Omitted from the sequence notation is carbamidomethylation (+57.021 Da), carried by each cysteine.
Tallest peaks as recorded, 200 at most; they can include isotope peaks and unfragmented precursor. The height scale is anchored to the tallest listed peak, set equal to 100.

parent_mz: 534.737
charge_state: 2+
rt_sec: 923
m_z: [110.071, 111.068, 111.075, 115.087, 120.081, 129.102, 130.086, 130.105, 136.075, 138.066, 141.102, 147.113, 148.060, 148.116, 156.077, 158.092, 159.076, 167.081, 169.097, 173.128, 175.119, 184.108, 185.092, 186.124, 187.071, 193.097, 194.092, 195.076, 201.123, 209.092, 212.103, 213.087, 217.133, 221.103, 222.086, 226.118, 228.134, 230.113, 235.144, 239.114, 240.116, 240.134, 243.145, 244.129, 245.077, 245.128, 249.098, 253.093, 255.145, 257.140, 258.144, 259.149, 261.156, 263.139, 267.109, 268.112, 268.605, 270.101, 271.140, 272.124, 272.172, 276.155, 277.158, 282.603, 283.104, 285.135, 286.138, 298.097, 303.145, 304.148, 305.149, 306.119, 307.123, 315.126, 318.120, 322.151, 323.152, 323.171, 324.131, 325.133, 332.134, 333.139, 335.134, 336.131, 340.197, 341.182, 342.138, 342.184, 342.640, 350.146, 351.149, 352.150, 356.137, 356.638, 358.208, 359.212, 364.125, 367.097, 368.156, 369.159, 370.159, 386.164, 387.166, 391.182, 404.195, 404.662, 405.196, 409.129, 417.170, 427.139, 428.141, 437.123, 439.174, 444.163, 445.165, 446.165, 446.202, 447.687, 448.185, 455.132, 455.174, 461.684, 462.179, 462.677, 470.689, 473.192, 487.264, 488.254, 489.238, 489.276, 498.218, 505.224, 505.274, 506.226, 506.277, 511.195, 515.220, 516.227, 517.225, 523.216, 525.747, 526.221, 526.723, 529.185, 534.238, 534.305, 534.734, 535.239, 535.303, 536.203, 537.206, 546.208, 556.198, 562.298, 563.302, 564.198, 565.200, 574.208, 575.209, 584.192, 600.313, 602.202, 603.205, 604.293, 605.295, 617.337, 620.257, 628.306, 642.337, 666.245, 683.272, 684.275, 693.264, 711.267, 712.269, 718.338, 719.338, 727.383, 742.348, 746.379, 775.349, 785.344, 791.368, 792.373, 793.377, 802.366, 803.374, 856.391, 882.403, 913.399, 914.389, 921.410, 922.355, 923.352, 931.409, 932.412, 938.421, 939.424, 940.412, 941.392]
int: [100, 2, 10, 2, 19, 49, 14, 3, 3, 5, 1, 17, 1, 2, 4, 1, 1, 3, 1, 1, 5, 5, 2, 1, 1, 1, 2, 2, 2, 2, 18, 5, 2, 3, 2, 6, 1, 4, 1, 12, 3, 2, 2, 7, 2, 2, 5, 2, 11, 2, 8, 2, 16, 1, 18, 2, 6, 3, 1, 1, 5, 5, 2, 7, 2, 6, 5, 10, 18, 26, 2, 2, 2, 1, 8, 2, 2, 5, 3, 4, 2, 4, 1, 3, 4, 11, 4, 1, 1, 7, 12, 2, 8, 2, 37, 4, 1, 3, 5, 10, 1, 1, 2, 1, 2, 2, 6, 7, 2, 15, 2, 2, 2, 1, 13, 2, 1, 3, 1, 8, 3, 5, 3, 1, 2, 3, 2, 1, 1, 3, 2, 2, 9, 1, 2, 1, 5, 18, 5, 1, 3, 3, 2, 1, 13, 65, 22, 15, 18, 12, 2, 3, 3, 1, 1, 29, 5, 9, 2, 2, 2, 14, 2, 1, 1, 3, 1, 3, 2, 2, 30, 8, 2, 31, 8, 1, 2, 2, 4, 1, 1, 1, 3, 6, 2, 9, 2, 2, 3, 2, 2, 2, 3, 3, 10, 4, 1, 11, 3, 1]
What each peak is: 147.11 is y1, 261.16 is y2, 358.21 is y3, 505.27 is y4, 642.34 is y5, 802.37 is y6, 931.41 is y7, 267.11 is b2, 427.14 is b3, 564.20 is b4, 282.60 is b4++, 711.27 is b5, 356.14 is b5++, 404.66 is b6++, 922.36 is b7, 461.68 is b7++, 129.10 is y1-H2O, 130.09 is y1-NH3, 243.15 is y2-H2O, 244.13 is y2-NH3, 340.20 is y3-H2O, 341.18 is y3-NH3, 487.26 is y4-H2O, 488.25 is y4-NH3, 785.34 is y6-NH3, 913.40 is y7-H2O, 914.39 is y7-NH3, 249.10 is b2-H2O, 409.13 is b3-H2O, 239.11 is a2, 536.20 is a4, 683.27 is a5, 526.22 is precursor-NH3++, 534.73 is precursor++, 184.11 is internal PN-CO, 212.10 is internal PN, 217.13 is internal FP-CO, 245.13 is internal FP, 257.14 is internal HF-CO, 270.10 is internal CH-CO, 285.14 is internal HF, 298.10 is internal CH, 445.17 is internal CHF, 574.21 is internal ECHF, 110.07 is imm H, 120.08 is imm F, 111.08 is imm H isotope, 130.11 is y1-H2O isotope, 148.12 is y1 isotope, 240.12 is a2 isotope, 268.11 is b2 isotope, 283.10 is b4++ isotope, 342.18 is y3-NH3 isotope, 356.64 is b5++ isotope, 359.21 is y3 isotope, 428.14 is b3 isotope, 446.17 is internal CHF isotope, 506.28 is y4 isotope, 526.72 is precursor-NH3++ isotope, 535.24 is precursor++ isotope, 537.21 is a4 isotope, 565.20 is b4 isotope, 575.21 is internal ECHF isotope, 684.28 is a5 isotope, 712.27 is b5 isotope, 803.37 is y6 isotope, 923.35 is b7 isotope, 932.41 is y7 isotope
Candidate: HECHFPNK - 99%
Modifications: only the fixed ones; Molecular formula: C46H65N15O13S; Calculated mass: 1067.4607 Da; Share of listed intensity explained: 56%; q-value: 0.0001; Residues the ladder does not order: none
Another precursor seems to contribute: KGYNVNDEK [z=2] - 186.12 is b2, 276.16 is y2, 391.18 is y3, 505.22 is y4, 562.30 is b5, 604.29 is y5, 718.34 is y6, 791.37 is b7, 938.42 is y8

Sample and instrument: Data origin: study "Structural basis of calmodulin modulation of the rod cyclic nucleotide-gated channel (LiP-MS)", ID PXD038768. Sampled organism(s): Bos taurus. Sample conditions: material: rod outer segment membranes. For digestion, trypsin was used. Recorded with HCD fragmentation (instrument: Orbitrap Exploris 480).